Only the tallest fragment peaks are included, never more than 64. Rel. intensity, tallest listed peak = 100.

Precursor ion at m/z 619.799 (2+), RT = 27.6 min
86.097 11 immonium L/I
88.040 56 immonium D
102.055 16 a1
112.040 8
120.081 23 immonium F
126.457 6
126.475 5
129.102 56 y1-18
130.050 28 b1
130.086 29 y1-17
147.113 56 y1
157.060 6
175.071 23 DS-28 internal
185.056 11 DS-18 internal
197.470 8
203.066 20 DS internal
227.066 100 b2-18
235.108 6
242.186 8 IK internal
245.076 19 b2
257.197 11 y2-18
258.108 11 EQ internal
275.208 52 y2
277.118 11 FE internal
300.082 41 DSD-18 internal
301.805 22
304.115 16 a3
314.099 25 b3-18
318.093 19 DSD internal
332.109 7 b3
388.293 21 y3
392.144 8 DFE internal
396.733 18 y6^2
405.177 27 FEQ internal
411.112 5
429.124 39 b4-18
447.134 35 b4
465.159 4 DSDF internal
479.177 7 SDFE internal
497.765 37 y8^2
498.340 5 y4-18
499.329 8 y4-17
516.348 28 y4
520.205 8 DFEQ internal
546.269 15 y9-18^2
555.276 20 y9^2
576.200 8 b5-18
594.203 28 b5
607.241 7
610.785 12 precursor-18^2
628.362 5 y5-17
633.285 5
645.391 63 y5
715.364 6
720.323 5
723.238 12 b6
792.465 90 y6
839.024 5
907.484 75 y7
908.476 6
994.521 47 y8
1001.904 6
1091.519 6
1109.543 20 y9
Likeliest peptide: [Acetyl]-SDSDFEQIKK
Confidence: 0.99
Calculated mass: 1237.5826 Da
Matched intensity: 92%
Bond coverage: 9 of 9
Protein: TOG domain-containing protein (SMACR_00424, A0A8S8ZUL2)
Organism: Sordaria macrospora
Order not fixed by the main ion series: none

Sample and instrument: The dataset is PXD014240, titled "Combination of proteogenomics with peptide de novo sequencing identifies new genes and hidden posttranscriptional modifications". Taxon: Sordaria macrospora. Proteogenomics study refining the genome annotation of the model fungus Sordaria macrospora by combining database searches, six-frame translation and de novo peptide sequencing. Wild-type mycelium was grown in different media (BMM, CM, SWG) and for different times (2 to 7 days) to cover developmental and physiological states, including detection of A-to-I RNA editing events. Sample details: strain: R19027 (wild type); genotype: wild type; genome: PRJNA391581; material: mycelium; time: 7 days; medium: BMM liquid medium; method: trypsin digestion, pH 8. Enzyme used for proteolysis: trypsin.